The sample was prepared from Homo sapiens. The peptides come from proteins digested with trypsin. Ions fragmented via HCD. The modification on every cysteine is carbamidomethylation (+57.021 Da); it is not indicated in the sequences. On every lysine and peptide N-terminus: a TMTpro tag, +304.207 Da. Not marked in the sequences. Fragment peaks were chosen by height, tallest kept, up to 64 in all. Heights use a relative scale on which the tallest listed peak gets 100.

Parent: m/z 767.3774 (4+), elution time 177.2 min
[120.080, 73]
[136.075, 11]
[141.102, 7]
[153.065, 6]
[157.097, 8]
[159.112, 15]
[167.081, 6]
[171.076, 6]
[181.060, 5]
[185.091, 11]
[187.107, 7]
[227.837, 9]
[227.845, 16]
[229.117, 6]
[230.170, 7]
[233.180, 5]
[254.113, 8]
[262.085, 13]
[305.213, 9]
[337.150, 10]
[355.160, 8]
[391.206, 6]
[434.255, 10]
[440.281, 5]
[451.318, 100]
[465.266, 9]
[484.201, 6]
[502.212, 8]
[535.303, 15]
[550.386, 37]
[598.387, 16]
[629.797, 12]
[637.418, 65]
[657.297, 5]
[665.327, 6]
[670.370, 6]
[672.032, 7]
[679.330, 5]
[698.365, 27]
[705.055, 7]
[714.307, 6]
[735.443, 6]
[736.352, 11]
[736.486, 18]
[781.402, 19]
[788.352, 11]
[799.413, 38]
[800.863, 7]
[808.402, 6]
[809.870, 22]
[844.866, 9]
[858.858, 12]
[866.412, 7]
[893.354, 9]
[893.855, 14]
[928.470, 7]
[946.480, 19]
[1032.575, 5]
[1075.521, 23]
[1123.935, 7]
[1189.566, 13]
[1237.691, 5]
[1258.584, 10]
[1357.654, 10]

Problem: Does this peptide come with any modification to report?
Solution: Yes. To report: phosphorylation on S8 and oxidation on M11.

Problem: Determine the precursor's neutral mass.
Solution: First m/z − 1.00728, then × 4: 3065.480 Da.

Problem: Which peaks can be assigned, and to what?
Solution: 451.318 = y1 | 550.386 = y2 | 637.418 = y3 | 736.486 = y4 | 1237.691 = y9 | 434.255 = b1 | 535.303 = b2 | 698.365 = b3 | 799.413 = b4 | 946.480 = b5 | 1075.521 = b6 | 1189.566 = b7 | 781.402 = b4-H2O | 928.470 = b5-H2O | 1258.584 = b8-H3PO4 | 1357.654 = b9-H3PO4 | 670.370 = a3 | 157.097 = internal PS-CO | 159.112 = internal VS-CO | 167.081 = internal PS-H2O | 185.091 = internal PS | 187.107 = internal VS | 229.117 = internal EV | 262.085 = internal NM(ox) | 502.212 = internal PSSTE | 120.080 = Imm-F | 136.075 = Imm-Y | 305.213 = whole tag

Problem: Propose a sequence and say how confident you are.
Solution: ETYTFENS(ph)VNM(ox)LPSSTEVSVK, almost certain

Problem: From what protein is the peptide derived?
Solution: Centromere protein C (CENPC, Q03188), residues 182 to 202.

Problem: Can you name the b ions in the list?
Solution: b1, b2, b3, b4, b5, b6 and b7.

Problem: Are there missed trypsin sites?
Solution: It has none.